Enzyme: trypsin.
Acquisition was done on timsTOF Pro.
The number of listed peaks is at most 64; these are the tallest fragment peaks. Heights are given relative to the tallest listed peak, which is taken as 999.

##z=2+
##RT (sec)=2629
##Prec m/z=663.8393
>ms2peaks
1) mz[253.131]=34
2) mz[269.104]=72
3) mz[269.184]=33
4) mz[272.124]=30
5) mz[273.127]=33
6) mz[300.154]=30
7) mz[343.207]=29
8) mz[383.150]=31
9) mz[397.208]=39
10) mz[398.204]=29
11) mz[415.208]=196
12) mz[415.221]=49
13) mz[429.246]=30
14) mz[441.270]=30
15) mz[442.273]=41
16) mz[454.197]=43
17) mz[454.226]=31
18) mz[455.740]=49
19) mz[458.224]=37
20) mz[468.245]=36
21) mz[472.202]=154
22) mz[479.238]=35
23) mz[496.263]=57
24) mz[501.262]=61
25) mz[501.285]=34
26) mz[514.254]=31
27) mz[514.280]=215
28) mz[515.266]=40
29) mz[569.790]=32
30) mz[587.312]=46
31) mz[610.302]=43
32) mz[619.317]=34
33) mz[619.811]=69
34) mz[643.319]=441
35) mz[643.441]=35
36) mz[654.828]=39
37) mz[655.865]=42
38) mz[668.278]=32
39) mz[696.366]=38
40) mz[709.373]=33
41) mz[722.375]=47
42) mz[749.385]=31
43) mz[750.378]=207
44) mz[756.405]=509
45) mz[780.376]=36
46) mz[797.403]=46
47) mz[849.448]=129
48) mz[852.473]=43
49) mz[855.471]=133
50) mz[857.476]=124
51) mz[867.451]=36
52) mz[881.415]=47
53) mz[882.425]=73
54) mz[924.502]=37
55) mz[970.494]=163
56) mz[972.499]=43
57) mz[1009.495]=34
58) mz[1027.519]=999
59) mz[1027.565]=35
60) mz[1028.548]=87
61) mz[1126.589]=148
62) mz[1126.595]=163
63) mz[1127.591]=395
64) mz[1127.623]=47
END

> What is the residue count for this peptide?
Number of residues: 12.

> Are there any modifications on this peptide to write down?
No, nothing to report.

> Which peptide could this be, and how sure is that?
AEVGDVIEVHMK
Estimated probability: 99%

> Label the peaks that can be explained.
269.104 int(HM) | 272.124 int(VGD) | 300.154 b3 | 415.208 y3 | 441.270 int(VIEV) | 472.202 b5 | 514.280 y4 | 619.317 y11-H2O^2+ | 619.811 y11-NH3^2+ | 643.319 y5 | 654.828 precursor-H2O^2+ | 756.405 y6 | 855.471 y7 | 970.494 y8 | 1027.519 y9 | 1126.595 y10

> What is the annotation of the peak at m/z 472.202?
m/z 472.202 is assigned as b5, that is, the first 5 residues (AEVGD), charge 1+.

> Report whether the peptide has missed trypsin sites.
Zero.